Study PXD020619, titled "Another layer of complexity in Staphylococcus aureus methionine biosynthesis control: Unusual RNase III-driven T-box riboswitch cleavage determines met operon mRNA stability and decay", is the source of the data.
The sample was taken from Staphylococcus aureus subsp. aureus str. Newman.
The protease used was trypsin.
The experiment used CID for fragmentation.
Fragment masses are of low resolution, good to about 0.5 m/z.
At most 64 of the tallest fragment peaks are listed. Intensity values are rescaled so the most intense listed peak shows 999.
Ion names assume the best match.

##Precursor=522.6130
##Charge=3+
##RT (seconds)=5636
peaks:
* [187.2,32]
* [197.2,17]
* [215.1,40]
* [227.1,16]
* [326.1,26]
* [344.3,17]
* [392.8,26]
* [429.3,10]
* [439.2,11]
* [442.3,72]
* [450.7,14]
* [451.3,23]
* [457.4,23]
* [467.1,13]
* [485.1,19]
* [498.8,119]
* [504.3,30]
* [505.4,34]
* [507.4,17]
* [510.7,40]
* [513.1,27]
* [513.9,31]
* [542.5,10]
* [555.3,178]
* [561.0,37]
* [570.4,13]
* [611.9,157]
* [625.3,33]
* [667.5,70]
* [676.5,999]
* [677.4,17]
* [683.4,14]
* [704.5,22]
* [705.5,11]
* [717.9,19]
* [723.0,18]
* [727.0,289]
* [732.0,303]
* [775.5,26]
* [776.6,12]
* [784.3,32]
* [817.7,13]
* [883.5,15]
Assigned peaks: 451.3 (y3+) | 784.3 (y6+) | 392.8 (y6++) | 442.3 (y7++) | 498.8 (y8++) | 555.3 (y9++) | 611.9 (y10++) | 676.5 (y11++) | 727.0 (y12++) | 215.1 (b2+) | 457.4 (b4+) | 667.5 (y11-H2O++) | 187.2 (a2+)
Best match: LTELILVDSMHER(+10) 0.99
Elemental formula: C61[13C]6H114N14[15N]4O22S; Calculated mass: 1564.8158 Da; Matched intensity: 70%; Bonds covered: 8 of 12; Protein: Cytokinin riboside 5'-monophosphate phosphoribohydrolase (NWMN_0649, A0A0H3KBF3); Location: 78-90; Species: Staphylococcus aureus; Residues the ladder does not order: D8-M10, H11-R13